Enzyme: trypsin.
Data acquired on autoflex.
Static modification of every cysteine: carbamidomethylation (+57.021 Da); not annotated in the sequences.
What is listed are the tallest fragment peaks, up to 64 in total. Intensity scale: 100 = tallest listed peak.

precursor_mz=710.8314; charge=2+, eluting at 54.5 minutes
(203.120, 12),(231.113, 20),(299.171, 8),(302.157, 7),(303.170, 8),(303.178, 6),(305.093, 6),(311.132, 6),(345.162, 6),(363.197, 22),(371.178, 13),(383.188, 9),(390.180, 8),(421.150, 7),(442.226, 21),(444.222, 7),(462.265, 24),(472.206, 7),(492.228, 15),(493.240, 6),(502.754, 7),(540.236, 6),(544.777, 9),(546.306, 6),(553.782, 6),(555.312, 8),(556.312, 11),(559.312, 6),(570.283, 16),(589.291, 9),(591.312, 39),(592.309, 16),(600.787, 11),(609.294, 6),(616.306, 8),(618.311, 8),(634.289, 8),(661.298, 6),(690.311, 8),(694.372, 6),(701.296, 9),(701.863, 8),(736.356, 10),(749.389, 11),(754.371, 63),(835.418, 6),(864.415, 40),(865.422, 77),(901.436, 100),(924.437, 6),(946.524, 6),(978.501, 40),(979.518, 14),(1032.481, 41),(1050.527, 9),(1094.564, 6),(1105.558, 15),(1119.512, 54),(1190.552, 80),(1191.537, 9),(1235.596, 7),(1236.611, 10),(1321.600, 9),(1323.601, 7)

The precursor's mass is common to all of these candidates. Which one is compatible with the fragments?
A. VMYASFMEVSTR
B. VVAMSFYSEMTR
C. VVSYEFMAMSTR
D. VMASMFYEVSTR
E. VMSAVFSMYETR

Answer: D

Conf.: 99%
Fragment assignments: 901.436 is y7, 1190.552 is y10, 754.371 is y6, 1119.512 is y9, 1032.481 is y8, 591.312 is y5, 462.265 is y4, 363.197 is y3, 442.226 is y7-H2O++, 231.113 is b2, 371.178 is b4-H2O, 203.120 is a2, 736.356 is y6-H2O, 1321.600 is y11, 302.157 is b3, 661.298 is y11++